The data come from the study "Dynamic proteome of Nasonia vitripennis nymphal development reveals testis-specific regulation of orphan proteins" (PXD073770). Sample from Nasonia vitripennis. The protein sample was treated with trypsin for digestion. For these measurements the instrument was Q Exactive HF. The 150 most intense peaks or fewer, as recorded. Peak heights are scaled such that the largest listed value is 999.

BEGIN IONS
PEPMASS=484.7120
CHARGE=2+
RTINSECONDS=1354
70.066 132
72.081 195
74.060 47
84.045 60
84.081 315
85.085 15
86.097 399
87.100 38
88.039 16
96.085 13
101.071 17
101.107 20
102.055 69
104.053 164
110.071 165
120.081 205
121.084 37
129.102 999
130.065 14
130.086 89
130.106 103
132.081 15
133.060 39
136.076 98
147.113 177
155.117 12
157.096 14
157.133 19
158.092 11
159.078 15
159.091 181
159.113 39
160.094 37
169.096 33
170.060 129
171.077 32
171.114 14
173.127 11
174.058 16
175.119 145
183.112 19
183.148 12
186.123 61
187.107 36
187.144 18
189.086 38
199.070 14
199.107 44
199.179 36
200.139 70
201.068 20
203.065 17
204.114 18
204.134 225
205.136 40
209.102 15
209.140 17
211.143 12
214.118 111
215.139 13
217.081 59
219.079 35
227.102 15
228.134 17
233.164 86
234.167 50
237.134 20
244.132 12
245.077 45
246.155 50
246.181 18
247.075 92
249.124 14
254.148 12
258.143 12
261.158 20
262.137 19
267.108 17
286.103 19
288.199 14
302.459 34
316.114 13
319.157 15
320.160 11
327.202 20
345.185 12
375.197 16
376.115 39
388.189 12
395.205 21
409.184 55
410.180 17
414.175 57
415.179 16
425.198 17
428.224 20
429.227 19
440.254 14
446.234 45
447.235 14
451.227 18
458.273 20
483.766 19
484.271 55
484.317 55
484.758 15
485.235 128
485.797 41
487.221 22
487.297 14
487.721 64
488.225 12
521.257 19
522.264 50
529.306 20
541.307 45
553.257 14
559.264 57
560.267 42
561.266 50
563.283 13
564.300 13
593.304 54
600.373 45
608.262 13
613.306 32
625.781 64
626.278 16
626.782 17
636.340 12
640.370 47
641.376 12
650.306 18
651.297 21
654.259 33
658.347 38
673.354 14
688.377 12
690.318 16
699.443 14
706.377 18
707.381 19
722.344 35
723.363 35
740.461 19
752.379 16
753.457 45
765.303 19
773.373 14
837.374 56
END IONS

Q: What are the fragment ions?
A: 86.097 = imm. L/I; 104.053 = imm. M; 175.119 = y_1; 247.075 = b_2; 102.055 = imm. E; 84.045 = imm. E-H2O; 837.374 = y_7; 409.184 = y_3; 593.304 = y_5; 522.264 = y_4; 376.115 = b_3; 658.347 = y_6-CH4SO; 87.100 = imm. L/I iso1; 219.079 = a_2; 722.344 = y_6; 529.306 = y_5-CH4SO; 458.273 = y_4-CH4SO; 410.180 = y_7-H2O^2; 88.039 = imm. D; 773.373 = y_7-CH4SO; 345.185 = y_3-CH4SO; 158.092 = y_1-NH3

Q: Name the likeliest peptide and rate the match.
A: MDEALSM[Oxidation]R
Estimated confidence: very high, 99%